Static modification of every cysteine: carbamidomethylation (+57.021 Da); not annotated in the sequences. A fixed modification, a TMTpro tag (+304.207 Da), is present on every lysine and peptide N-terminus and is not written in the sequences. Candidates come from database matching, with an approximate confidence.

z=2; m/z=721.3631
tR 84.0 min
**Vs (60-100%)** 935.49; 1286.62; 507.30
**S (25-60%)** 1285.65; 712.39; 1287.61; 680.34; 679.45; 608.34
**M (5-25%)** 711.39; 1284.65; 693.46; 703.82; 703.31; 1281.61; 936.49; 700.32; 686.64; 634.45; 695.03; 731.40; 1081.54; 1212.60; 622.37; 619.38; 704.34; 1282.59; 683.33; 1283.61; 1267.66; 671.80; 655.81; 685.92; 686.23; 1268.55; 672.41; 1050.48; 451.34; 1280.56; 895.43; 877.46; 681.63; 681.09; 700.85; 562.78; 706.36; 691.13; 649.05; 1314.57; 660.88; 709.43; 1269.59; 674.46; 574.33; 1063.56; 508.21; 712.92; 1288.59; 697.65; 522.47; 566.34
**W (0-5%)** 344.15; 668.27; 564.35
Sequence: SDGFPSWWR
ID confidence: high, 99%
Modifications: only the fixed ones
Elemental formula: C62[13C]7H93N15[15N]2O17
Calculated mass: 1440.7111 Da
Matched intensity: 37%
Backbone bonds with an ion: 8 of 8
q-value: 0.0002
Organism: Streptomyces formicae
Precursor neutral mass: 1440.712 Da
Residues the ladder does not order: none
Peak annotations:
m/z 344.15: y2-NH3
m/z 507.30: b2
m/z 508.21: b2 iso1
m/z 564.35: b3
m/z 634.45: y4
m/z 693.46: b4-H2O
m/z 711.39: b4
m/z 712.39: prec-H2O++
m/z 731.40: y5
m/z 877.46: b6-H2O
m/z 895.43: b6
m/z 935.49: y7
m/z 936.49: y7 iso1
m/z 1050.48: y8
m/z 1063.56: b7-H2O
m/z 1081.54: b7
m/z 1267.66: b8
m/z 1268.55: b8 iso1

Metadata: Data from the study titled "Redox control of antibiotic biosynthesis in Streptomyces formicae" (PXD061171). The sample was taken from Streptomyces formicae. The study examines how the formicamycin biosynthetic gene cluster in Streptomyces formicae is regulated by its pathway-specific regulators, including the redox-sensitive MarR-family repressor ForJ. Whole-cell proteomics compared wild type with a forJ deletion mutant grown on solid medium, using TMT16plex multiplexing with high-pH reversed-phase fractionation. Sample conditions: material: whole-cell biomass; medium: SFM agar; time: 5 days growth. Enzyme: trypsin. Measured on Orbitrap Eclipse (CID). Fragment masses are of low resolution, good to about 0.5 m/z.